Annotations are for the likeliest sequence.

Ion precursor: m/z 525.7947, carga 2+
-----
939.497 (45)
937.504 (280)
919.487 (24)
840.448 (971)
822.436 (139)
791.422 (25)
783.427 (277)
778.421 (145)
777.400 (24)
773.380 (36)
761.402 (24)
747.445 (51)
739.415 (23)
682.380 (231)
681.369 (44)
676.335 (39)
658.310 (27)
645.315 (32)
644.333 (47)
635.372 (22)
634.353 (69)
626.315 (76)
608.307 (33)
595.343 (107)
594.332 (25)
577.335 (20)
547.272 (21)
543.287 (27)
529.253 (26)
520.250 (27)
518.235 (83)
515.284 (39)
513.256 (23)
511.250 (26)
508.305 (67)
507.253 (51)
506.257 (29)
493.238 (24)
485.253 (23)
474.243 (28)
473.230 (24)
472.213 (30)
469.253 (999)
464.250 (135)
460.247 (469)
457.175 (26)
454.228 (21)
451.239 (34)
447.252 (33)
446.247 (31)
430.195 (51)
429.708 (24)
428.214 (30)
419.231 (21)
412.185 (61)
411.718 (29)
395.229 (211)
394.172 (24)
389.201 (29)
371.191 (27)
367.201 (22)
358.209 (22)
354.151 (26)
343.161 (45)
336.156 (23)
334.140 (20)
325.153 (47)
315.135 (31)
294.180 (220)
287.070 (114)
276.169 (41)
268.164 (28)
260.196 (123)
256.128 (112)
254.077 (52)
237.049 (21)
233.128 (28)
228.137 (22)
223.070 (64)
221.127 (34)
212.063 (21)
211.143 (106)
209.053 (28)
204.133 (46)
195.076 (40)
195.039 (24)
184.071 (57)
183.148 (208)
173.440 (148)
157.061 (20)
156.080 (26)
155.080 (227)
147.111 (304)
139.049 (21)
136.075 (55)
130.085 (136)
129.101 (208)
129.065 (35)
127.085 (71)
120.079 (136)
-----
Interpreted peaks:
147.111: y1 +K
294.180: y2 +F
395.229: y3 +T
508.305: y4 +I
595.343: y5 +S
682.380: y6 +S
783.427: y7 +T
840.448: y8 +G
937.504: y9 +P
469.253: y9^2+
211.143: b2 +LP
268.164: b3 +G
543.287: b6 +TSS
129.101: y1-H2O
130.085: y1-NH3
276.169: y2-H2O
577.335: y5-H2O
822.436: y8-H2O
411.718: y8-H2O^2+
919.487: y9-H2O
460.247: y9-H2O^2+
183.148: a2
515.284: a6
127.085: PG-CO internal
155.080: PG internal
256.128: PGT internal
343.161: PGTS internal
389.201: TSSI internal
430.195: PGTSS internal
120.079: Imm-F
Putative peptide: LPGTSSITFK (0.99)
Modified residues: none
Chemical formula: C48H79N11O15
Monoisotopic mass: 1049.5757 Da
Mass error: -0.8 ppm
Explained intensity: 67%
Cleavages seen: 9 of 9
From protein: Cysteine desulfurase (nifS, D5RE20)
Species: Fusobacterium nucleatum
Order not fixed by the main ion series: none

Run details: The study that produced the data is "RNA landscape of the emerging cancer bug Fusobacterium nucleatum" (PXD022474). The sample was sourced from Fusobacterium nucleatum subsp. nucleatum ATCC 23726. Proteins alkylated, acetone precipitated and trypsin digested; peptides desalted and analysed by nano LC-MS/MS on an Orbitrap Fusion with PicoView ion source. Conditions of this sample: strain: ATCC 23726. The digestion used trypsin. MS instrument: Orbitrap Fusion | fragmentation: HCD.